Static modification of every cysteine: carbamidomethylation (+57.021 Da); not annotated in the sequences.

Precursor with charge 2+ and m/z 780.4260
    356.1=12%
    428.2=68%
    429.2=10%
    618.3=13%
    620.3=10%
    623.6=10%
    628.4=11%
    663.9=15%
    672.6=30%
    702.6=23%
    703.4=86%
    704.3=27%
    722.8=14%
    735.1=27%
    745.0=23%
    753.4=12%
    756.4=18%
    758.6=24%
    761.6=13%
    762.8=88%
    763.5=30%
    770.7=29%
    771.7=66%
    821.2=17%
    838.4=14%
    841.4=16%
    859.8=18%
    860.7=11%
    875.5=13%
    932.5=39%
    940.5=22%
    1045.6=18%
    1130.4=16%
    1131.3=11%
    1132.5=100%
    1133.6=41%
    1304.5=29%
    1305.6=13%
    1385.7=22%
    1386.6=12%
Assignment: VRGDSIGGVVTCIAR
Chance of being right: 99%
PTMs: only the fixed ones
Precursor error: +8.0 ppm
Bonds covered: 8 of 14
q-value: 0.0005
Precursor neutral mass: 1558.837 Da
Residues whose order the peaks leave open: V1-R2, G3-D4, G8-V9, T11-A14
Peak assignments:
ion	m/z
b4	428.2
b4 M+1	429.2
y5	620.3
b6	628.4
precursor-H2O++	771.7
b9	841.4
y8	875.5
y9	932.5
b10	940.5
y10	1045.6
y11	1132.5
y11 M+1	1133.6
y13	1304.5
y13 M+1	1305.6
b14	1385.7
b14 M+1	1386.6

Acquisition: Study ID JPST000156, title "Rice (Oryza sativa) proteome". The sample was taken from Oryza sativa. Digestion of the proteins employed trypsin. Mass spectrometer: LTQ Orbitrap. Fragments were measured at unit resolution, so match them within 0.5 m/z.